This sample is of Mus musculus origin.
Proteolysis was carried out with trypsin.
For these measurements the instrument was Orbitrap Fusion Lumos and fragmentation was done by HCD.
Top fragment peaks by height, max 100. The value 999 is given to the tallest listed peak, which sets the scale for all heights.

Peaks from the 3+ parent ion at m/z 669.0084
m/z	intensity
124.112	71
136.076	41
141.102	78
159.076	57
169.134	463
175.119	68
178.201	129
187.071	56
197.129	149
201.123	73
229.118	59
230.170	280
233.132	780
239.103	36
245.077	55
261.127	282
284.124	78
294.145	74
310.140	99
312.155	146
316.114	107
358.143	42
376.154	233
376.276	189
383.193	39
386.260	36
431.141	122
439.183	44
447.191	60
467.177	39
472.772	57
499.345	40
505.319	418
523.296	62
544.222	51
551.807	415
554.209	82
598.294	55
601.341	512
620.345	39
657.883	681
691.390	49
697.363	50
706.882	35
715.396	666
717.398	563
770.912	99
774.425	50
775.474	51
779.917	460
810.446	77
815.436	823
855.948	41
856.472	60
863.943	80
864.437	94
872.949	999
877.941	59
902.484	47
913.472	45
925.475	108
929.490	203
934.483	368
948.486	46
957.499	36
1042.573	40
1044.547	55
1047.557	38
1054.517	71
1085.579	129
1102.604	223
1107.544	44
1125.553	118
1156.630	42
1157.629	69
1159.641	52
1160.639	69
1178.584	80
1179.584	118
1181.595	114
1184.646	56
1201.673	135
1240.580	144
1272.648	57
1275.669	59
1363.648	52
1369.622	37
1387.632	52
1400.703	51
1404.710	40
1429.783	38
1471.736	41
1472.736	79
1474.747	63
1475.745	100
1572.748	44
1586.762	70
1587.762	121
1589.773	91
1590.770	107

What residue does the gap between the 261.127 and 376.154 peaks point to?
Gap 115.027: aspartate (D), residue mass 115.027.

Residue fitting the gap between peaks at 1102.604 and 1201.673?
The distance between the peaks is 99.069, which fits the residue mass of valine (V), 99.068.

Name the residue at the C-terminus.
K, that is, lysine.

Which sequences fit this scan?
  M(ox)LDAEDIVGTARPDEK(tmt) | 99%

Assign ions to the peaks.
y14²⁺ 872.949, y13²⁺ 815.436, a2 233.132, y10²⁺ 657.883, y11²⁺ 715.396, y4 717.398, y9²⁺ 601.341, y12²⁺ 779.917, y2 505.319, y8²⁺ 551.807, b2 261.127, cleaved tag 230.170, b3 376.154, y8 1102.604, y15²⁺ 929.490, y1 376.276, b2-CH4SO 197.129, b3-CH4SO 312.155, y9 1201.673, y8-NH3 1085.579, internal-DAED 431.141, internal-DAE 316.114, y12-H2O²⁺ 770.912, y14-NH3²⁺ 864.437, y14-H2O²⁺ 863.943, internal-LD-CO 201.123, y7²⁺ 523.296, b4 447.191, y5-NH3 856.472, internal-LD 229.118, y6²⁺ 472.772, internal-GT 159.076, internal-DA 187.071, y9-NH3 1184.646, internal-ED 245.077, b3-H2O 358.143, y3 620.345, b4-CH4SO 383.193, y11 1429.783, y11-NH3²⁺ 706.882

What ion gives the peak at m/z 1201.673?
The annotation at m/z 1201.673 is y9, which stands for the last 9 residues (VGTARPDEK), charge 1+.

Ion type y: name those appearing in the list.
y1, y2, y3, y4, y6, y7, y8, y9, y10, y11, y12, y13, y14 and y15.

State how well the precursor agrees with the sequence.
Calculated m/z 669.0085 implies an error of -0.1 ppm.